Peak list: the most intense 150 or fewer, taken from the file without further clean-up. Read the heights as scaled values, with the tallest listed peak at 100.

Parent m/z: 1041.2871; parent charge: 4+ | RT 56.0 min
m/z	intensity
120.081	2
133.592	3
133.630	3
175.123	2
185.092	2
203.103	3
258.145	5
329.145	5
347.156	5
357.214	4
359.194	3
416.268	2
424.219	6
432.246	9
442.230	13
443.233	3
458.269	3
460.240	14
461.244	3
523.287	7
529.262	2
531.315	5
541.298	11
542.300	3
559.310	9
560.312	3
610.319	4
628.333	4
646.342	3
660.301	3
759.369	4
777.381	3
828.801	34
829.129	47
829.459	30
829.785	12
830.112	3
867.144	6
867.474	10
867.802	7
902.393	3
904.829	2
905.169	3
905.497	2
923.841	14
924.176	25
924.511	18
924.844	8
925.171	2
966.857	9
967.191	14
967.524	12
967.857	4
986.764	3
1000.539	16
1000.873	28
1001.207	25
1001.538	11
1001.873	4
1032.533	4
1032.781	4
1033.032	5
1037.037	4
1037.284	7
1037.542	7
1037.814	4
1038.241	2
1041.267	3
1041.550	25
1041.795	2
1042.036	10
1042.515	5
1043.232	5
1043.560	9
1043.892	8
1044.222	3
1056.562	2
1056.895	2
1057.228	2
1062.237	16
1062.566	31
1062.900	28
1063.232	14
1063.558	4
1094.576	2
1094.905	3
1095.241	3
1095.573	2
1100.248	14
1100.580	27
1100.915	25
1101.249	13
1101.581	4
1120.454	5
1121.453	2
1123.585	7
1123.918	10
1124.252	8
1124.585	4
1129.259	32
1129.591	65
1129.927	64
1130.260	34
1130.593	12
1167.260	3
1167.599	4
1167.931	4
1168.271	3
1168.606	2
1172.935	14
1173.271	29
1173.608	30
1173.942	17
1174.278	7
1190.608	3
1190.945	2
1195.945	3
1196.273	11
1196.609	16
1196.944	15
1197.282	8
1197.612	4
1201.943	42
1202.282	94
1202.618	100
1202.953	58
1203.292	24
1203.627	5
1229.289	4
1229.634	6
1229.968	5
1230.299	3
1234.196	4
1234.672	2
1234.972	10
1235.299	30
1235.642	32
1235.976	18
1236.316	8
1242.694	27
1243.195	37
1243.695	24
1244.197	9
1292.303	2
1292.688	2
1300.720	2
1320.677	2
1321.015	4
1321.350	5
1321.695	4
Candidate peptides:
- TTSGLVSMSNGQTEGLDPATANLATVIRTAMTRLASEIQR [0.90]
Calculated mass: 4161.1158 Da
Explained intensity: 80%
Bonds covered: 17 of 39
Protein match: Cell division protein FtsA (Amuc_1101, B2UR42)
Order not fixed by the main ion series: S3-G4, P18-E37, I38-Q39
Fragment annotation:
y1: 175.123
b2-H2O: 185.092
b2: 203.103
internal SGL: 258.145
b4-H2O: 329.145
b4: 347.156
internal SGLV: 357.214
internal TSGL: 359.194
y3: 416.268
a5: 432.246
b5-H2O: 442.230
b5-H2O iso1: 443.233
b5: 460.240
b5 iso1: 461.244
a6: 531.315
b6-H2O: 541.298
b6-H2O iso1: 542.300
b6: 559.310
b6 iso1: 560.312
b7-H2O: 628.333
b7: 646.342
b8-H2O: 759.369
b8: 777.381
y23+++: 828.801
y23+++ iso1: 829.129
y23+++ iso2: 829.459
y24+++: 867.144
y24+++ iso1: 867.474
y24+++ iso2: 867.802
y25+++: 904.829
y25+++ iso1: 905.169
y25+++ iso2: 905.497
y26+++: 923.841
y26+++ iso1: 924.176
y26+++ iso2: 924.511
y26+++ iso3: 924.844
y27+++: 966.857
y27+++ iso1: 967.191
y27+++ iso2: 967.524
y27+++ iso3: 967.857
y28+++: 1000.539
y28+++ iso1: 1000.873
y28+++ iso2: 1001.207
y28+++ iso3: 1001.538
prec-NH3++++: 1037.037
prec-NH3++++ iso1: 1037.284
prec-NH3++++ iso2: 1037.542
y29+++: 1043.232
y29+++ iso1: 1043.560
y29+++ iso2: 1043.892
y29+++ iso3: 1044.222
y30+++: 1062.237
y30+++ iso1: 1062.566
y30+++ iso2: 1062.900
y30+++ iso3: 1063.232
y31+++: 1100.248
y31+++ iso1: 1100.580
y31+++ iso2: 1100.915
y31+++ iso3: 1101.249
y32+++: 1129.259
y32+++ iso1: 1129.591
y32+++ iso2: 1129.927
y32+++ iso3: 1130.260
y33+++: 1172.935
y33+++ iso1: 1173.271
y33+++ iso2: 1173.608
y33+++ iso3: 1173.942
y34+++: 1201.943
y34+++ iso1: 1202.282
y34+++ iso2: 1202.618
y34+++ iso3: 1202.953
y35+++: 1234.972
y35+++ iso1: 1235.299
y35+++ iso2: 1235.642
y35+++ iso3: 1235.976
y23++: 1242.694
y23++ iso1: 1243.195
y23++ iso2: 1243.695
y23++ iso3: 1244.197
y38+++: 1320.677
y38+++ iso1: 1321.015
y38+++ iso2: 1321.350
y38+++ iso3: 1321.695

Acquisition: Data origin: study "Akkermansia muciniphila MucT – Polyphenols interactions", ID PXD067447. Source species: Akkermansia muciniphila ATCC BAA-835. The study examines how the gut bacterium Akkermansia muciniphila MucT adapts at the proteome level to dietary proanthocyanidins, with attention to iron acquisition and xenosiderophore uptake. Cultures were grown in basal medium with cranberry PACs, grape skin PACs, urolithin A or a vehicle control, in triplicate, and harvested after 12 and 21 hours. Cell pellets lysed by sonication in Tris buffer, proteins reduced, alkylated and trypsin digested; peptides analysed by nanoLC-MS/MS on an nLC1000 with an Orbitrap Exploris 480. Recorded for this sample: strain: MucT (ATCC BAA-835); material: cells; medium: basal medium; treatment: vehicle control; time: 21 h. The peptides result from digestion with trypsin. Spectra from Orbitrap Exploris 480, fragmentation method HCD.